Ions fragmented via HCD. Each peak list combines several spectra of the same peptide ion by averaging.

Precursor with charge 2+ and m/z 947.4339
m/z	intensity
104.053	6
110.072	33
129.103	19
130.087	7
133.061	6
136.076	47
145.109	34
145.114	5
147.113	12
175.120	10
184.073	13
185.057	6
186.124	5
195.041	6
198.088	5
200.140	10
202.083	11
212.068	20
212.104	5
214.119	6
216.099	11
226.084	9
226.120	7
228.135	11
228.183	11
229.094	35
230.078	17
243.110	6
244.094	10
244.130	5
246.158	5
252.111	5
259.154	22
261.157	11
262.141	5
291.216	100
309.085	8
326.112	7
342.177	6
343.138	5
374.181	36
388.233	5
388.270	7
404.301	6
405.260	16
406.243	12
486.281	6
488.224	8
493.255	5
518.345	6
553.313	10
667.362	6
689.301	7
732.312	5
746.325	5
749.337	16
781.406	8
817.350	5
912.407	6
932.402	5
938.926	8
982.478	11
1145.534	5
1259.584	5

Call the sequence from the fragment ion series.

The uncharged mass of the precursor at m/z 947.4339 (2+) is 1892.853 Da.

The y ladder begins at 19.018 (water plus a proton) and is read from the C-terminus:
y1 291.216: +272.198 = K(+144.10)
y2 406.243: +115.027 = D
y3 553.313: +147.070 = F
y4 667.362: +114.049 = N
y5 781.406: +114.044 = N
y7 982.478: +201.072 = possibly N + S
y8 1145.534: +163.056 = Y
y9 1259.584: +114.050 = N
From the final y ion to the full peptide (MH+): 634.28 = an unassigned stretch

Here is the b series, read from the N-terminus and starting from a proton (1.007):
b1 259.154: +258.147 = N with the terminal +144.10
b2 374.181: +115.027 = D
b? 749.337: +375.156 = an unassigned stretch
b? 912.407: +163.070 = Y

Given the precursor mass, the b ion at 374.181 and the y ion at 1259.584 break bonds that are 261.10 apart: possibly F + N

From these steps alone: [iTRAQ4plex]-ND<261.10>NY<201.072>NNFDK[iTRAQ4plex].

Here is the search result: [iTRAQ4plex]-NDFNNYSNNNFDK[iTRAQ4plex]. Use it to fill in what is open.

FN accounts for the 261.10 gap (calc. 261.111).
SN accounts for the 201.072 gap (calc. 201.075).
Peptide mass: 1892.853 Da (calculated).

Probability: 99%
Assigned peaks: 291.216 -> y1, 406.243 -> y2, 553.313 -> y3, 667.362 -> y4, 781.406 -> y5, 982.478 -> y7, 1145.534 -> y8, 1259.584 -> y9, 259.154 -> b1, 374.181 -> b2, 749.337 -> b5, 912.407 -> b6, 388.233 -> y2-H2O, 732.312 -> b5-NH3, 493.255 -> a3, 938.926 -> parent-NH3++, 343.138 -> int(NNN), 136.076 -> imm Y, 145.109 -> intact tag